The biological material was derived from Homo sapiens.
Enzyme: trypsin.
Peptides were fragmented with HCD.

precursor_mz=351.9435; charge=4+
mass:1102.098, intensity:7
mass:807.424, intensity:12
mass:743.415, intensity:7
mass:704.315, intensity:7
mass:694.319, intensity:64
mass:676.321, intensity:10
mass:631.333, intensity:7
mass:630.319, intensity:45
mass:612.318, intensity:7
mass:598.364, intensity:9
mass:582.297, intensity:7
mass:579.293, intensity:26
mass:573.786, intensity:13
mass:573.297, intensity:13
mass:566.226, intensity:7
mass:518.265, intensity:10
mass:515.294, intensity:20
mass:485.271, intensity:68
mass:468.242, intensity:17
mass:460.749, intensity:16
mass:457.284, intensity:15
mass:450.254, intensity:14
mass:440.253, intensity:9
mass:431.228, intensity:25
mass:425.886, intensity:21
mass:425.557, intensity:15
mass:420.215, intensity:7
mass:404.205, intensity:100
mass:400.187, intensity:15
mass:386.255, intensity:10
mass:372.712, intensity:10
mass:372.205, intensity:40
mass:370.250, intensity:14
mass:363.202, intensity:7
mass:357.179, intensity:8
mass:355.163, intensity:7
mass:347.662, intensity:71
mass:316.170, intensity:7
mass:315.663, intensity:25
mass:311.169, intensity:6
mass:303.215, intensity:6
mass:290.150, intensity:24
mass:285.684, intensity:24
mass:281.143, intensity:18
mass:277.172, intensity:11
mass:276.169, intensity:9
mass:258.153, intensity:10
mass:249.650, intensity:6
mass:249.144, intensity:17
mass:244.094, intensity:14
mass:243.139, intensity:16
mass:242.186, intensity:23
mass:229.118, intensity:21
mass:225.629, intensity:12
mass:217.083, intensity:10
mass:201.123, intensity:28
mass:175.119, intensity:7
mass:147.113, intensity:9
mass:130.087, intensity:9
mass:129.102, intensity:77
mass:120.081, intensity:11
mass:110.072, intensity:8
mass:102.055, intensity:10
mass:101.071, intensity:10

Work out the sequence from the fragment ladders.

The 4+ precursor at m/z 351.9435 corresponds to a neutral mass of 1403.745 Da.

y ladder, read from the C-terminal end, beginning with water plus a proton (19.018):
y1 147.113: +128.095 = K
y2 303.215: +156.102 = R
y3 450.254: +147.039 = M(+15.99)
y4 579.293: +129.039 = E
y5 694.319: +115.026 = D
MH+ - last y ion: 710.43 = an unread stretch

b ions read from the N-terminal end; the starting point is a proton (1.007):
b2 242.186: +241.179 = maybe K + L/I; order not shown
b3 370.250: +128.064 = Q
b4 485.271: +115.021 = D
b5 598.364: +113.093 = L/I

Between the cleavages of b 598.364 and y 694.319, by the precursor mass: 113.08 = L/I

The steps fix {241.179}QDLLDEM[Oxidation]RK, where a mass stands for residues that they leave open. Each L may be isoleucine.

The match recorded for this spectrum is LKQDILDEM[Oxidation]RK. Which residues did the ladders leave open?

241.179 Da is LK, whose residues add up to 241.179.
The peptide's calculated mass is 1403.744 Da.

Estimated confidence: 0.99
Ions assigned: 101.071 imm(Q); 102.055 imm(E); 129.102 y1-18; 130.087 y1-17; 147.113 y1; 201.123 internal DI-28; 225.629 y3^2; 229.118 internal DI; 242.186 b2; 243.139 b4^2; 244.094 internal QD; 258.153 y4-64^2; 281.143 y4-18^2; 290.150 y4^2; 303.215 y2; 315.663 y5-64^2; 347.662 y5^2; 357.179 internal QDI; 370.250 b3; 372.205 y6-64^2; 386.255 y3-64; 404.205 y6^2; 420.215 b10^3; 431.228 y10^3; 450.254 y3; 460.749 y7^2; 468.242 b4-17; 485.271 b4; 515.294 y4-64; 518.265 y8^2; 573.786 y9-17^2; 579.293 y4; 582.297 y9^2; 598.364 b5; 630.319 y5-64; 676.321 y5-18; 694.319 y5